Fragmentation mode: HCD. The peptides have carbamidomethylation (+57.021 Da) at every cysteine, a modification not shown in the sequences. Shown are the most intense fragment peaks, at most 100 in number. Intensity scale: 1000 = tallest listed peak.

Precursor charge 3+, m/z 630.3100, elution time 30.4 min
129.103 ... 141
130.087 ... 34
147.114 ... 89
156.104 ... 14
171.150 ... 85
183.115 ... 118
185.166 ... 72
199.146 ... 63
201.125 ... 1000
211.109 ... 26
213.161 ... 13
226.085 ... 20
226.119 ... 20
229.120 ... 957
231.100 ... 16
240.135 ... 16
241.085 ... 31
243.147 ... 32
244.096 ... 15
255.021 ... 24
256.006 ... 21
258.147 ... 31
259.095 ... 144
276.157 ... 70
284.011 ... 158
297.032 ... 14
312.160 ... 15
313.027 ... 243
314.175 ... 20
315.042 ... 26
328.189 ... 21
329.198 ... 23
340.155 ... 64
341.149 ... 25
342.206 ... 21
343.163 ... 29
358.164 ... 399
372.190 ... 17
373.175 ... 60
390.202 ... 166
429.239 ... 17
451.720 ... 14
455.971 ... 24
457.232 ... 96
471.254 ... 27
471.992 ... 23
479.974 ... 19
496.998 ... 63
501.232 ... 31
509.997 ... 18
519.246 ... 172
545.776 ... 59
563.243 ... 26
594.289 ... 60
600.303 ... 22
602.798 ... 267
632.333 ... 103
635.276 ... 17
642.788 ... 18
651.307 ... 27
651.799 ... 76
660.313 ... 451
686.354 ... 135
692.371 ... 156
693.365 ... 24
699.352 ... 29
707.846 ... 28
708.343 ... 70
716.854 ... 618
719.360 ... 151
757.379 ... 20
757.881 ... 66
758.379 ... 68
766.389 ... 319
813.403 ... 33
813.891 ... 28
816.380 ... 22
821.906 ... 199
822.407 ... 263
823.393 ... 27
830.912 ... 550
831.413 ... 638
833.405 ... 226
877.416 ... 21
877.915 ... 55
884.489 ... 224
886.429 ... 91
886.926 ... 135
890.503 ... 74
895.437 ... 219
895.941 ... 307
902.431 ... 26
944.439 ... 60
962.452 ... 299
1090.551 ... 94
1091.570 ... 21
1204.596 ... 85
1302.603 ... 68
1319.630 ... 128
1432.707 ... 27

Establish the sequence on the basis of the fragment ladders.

For precursor m/z 630.3100 and charge 3+: neutral mass 1887.908 Da.

The y ions, taken from the C-terminus, build up from water plus a proton (19.018):
y1 147.114: +128.096 = K
y2 276.157: +129.043 = E
y3 390.202: +114.045 = N
y4 519.246: +129.044 = E
y5 632.333: +113.087 = L/I
y6 719.360: +87.027 = S
y7 833.405: +114.045 = N
y8 962.452: +129.047 = E
y9 1090.551: +128.099 = K
y10 1204.596: +114.045 = N
y11 1319.630: +115.034 = D
y12 1432.707: +113.077 = L/I
Between the last y ion and the whole peptide (MH+): 456.21 = an open gap

Stepping through the b ions from the N-terminus, beginning from a proton (1.007):
b2 229.120: +228.113 = a gap, perhaps D + L/I, or E + V, or M + P
b3 358.164: +129.044 = E
b4 457.232: +99.068 = V

The steps fix [228.113 Da]EVLDNKENSLENEK, where a mass stands for residues that they leave open. L = Leu or Ile.

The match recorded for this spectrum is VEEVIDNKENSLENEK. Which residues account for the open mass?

VE weighs 228.111, for the gap of 228.113.
Peptide mass: 1887.906 Da (calculated).

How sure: 90%
Interpreted peaks:
- 129.103: y1-H2O
- 130.087: y1-NH3
- 147.114: y1
- 185.166: internal VI-CO
- 201.125: a2
- 211.109: b2-H2O
- 213.161: internal VI
- 226.085: internal EN-H2O
- 229.120: b2
- 231.100: internal EE-CO
- 241.085: internal EE-H2O
- 243.147: internal NK
- 244.096: internal EN
- 258.147: y2-H2O
- 259.095: internal EE
- 276.157: y2
- 328.189: internal VID
- 340.155: b3-H2O
- 342.206: internal EVI
- 343.163: internal IDN
- 358.164: b3
- 372.190: y3-H2O
- 373.175: y3-NH3
- 390.202: y3
- 429.239: a4
- 457.232: b4
- 501.232: y4-H2O
- 519.246: y4
- 545.776: y9(2+)
- 594.289: y10-NH3(2+)
- 602.798: y10(2+)
- 632.333: y5
- 651.307: y11-H2O(2+)
- 651.799: y11-NH3(2+)
- 660.313: y11(2+)
- 707.846: y12-H2O(2+)
- 708.343: y12-NH3(2+)
- 716.854: y12(2+)
- 719.360: y6
- 757.379: y13-H2O(2+)
- 757.881: y13-NH3(2+)
- 758.379: y13-NH3(2+) isotope
- 766.389: y13(2+)
- 816.380: y7-NH3
- 821.906: y14-H2O(2+)
- 822.407: y14-NH3(2+)
- 830.912: y14(2+)
- 831.413: y14(2+) isotope
- 833.405: y7
- 886.429: y15-H2O(2+)
- 886.926: y15-NH3(2+)
- 895.437: y15(2+)
- 895.941: y15(2+) isotope
- 944.439: y8-H2O
- 962.452: y8
- 1090.551: y9
- 1204.596: y10
- 1302.603: y11-NH3
- 1319.630: y11
- 1432.707: y12